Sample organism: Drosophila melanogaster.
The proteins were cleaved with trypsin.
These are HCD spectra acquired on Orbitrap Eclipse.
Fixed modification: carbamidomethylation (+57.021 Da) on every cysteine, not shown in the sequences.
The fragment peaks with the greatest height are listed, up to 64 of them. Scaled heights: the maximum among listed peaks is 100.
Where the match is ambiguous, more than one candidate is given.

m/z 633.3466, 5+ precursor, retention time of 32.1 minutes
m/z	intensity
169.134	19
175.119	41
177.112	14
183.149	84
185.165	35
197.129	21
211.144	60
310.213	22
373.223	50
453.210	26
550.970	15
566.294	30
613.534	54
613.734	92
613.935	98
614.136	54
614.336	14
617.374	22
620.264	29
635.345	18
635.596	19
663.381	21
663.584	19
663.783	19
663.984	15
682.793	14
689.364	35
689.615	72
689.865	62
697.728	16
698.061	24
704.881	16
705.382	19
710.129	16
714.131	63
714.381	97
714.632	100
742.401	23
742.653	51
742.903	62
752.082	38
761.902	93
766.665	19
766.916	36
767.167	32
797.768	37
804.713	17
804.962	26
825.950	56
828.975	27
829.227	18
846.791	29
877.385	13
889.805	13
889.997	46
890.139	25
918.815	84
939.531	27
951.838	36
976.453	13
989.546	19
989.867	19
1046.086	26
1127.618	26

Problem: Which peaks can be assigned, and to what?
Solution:
y1: 175.119
y3: 453.210
y4: 566.294
y12²⁺: 704.881
y13²⁺: 761.902
y14²⁺: 825.950
y14³⁺: 550.970
y15²⁺: 889.997
y16²⁺: 939.531
y18²⁺: 1046.086
y18³⁺: 697.728
y19²⁺: 1127.618
y19³⁺: 752.082
y20³⁺: 797.768
y21³⁺: 846.791
y22³⁺: 889.805
y23³⁺: 918.815
y24³⁺: 951.838
y26⁵⁺: 613.534
b2: 197.129
b3: 310.213
a2: 169.134
y26⁵⁺ isotope: 613.734
y26⁵⁺ 2nd isotope: 613.935
y26⁵⁺ 3rd isotope: 614.136
y18³⁺ isotope: 698.061
y12²⁺ isotope: 705.382
y22³⁺ isotope: 890.139

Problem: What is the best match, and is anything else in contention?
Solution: VPLVSEFHYNVVKKNATRLNSSIIYDR (99%)